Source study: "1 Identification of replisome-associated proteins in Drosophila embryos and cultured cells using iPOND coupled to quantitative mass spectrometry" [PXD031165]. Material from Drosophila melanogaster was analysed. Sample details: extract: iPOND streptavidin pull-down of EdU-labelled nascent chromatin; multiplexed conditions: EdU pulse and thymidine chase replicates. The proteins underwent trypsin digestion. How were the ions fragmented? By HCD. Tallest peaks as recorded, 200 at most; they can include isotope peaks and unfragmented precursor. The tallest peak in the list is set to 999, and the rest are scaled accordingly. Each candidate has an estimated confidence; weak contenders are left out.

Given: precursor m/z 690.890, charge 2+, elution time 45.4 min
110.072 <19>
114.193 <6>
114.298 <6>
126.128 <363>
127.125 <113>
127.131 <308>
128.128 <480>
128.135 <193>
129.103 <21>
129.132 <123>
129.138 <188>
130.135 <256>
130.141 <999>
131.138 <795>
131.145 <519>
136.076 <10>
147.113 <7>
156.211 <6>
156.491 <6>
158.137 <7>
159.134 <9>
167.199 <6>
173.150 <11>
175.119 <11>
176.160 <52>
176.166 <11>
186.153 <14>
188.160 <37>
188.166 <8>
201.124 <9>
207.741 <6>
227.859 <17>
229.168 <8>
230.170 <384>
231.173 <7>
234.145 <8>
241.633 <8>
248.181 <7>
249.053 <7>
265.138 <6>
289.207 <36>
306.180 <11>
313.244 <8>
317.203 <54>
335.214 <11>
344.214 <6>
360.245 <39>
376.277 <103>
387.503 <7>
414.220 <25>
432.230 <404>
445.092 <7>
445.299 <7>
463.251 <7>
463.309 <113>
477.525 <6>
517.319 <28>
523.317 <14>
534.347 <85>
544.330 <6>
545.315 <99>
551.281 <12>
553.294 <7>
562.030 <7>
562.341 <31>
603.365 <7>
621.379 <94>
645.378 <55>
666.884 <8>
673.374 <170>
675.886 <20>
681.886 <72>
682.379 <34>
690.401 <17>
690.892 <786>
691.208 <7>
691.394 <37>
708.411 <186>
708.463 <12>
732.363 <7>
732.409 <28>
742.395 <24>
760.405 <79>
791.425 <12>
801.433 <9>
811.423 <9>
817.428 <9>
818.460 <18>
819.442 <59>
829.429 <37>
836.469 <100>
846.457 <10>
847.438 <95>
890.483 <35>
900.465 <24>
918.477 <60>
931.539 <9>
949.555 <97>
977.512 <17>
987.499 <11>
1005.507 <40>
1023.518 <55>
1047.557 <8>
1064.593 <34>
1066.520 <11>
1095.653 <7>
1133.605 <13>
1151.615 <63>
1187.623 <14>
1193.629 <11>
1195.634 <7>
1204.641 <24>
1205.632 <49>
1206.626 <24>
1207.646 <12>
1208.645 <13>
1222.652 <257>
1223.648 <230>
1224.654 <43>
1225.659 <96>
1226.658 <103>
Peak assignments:
y1	376.277
y2	463.309
y3	534.347
y4	621.379
y5	708.411
y6	836.469
y7	949.555
b1	317.203
b2	432.230
b3	545.315
b4	673.374
b5	760.405
b6	847.438
b7	918.477
b8	1005.507
y2-H2O	445.299
y4-H2O	603.365
y6-H2O	818.460
y6-NH3	819.442
y7-H2O	931.539
y8-NH3	1047.557
b2-H2O	414.220
b5-H2O	742.395
b6-H2O	829.429
b7-H2O	900.465
b8-H2O	987.499
a1	289.207
a3	517.319
a4	645.378
a5	732.409
a7	890.483
a8	977.512
parent-H2O++	681.886
parent-NH3++	682.379
parent++	690.892
tag ion	230.170
tag reporter	126.128
tag reporter	127.125
tag reporter	127.131
tag reporter	128.128
tag reporter	128.135
tag reporter	129.132
tag reporter	129.138
tag reporter	130.135
tag reporter	130.141
tag reporter	131.138
tag reporter	131.145
tag ion 13C	231.173
parent++ 13C	691.394
Putative IDs:
- [TMT6plex]-SDLQSSASK[TMT6plex] | near certain, 99%
Modifications: a TMT 6/10/11-plex tag on the N-terminus and a TMT 6/10/11-plex tag on K9; Formula: C52[13C]8H103N13[15N]2O21; Calculated monoisotopic mass: 1379.7662 Da; Intensity explained: 82%; From protein: Pyruvate carboxylase (Pcb, Q0E9E2); Location: 436-444; Species: Drosophila melanogaster; Specificity: one end was not made by the enzyme; Order not fixed by the main ion series: none